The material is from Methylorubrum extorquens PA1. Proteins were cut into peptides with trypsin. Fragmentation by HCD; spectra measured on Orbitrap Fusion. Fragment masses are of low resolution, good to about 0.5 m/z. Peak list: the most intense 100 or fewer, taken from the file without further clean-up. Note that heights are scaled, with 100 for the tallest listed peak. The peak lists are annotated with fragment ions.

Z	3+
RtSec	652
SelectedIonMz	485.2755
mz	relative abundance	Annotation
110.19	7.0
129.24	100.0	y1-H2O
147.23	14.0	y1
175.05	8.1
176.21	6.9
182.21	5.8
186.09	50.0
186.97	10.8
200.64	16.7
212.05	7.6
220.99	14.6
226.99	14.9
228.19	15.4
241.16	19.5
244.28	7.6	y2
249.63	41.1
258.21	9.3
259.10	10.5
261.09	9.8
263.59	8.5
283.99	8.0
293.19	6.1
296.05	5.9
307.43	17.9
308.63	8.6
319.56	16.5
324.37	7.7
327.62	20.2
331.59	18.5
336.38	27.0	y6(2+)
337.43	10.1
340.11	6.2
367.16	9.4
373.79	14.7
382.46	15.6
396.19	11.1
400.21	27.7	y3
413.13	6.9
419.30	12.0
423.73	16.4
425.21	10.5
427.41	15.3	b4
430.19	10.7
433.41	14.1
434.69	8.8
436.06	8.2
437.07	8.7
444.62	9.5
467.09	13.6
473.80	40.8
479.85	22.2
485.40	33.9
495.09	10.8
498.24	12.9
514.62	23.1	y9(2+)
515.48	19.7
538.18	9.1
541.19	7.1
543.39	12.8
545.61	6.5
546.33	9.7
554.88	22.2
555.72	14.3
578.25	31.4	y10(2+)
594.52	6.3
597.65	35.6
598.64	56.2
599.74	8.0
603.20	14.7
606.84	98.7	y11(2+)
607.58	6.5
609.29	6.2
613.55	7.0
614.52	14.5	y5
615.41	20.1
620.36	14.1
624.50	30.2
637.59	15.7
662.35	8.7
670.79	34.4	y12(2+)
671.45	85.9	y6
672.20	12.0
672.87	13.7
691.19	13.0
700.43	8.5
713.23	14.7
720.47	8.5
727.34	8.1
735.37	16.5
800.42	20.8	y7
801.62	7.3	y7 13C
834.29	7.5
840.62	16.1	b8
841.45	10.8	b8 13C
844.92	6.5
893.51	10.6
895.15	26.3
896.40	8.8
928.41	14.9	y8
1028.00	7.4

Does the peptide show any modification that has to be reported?
No, none to report.

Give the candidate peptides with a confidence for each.
IKGQVQEGVDRPK (almost certain)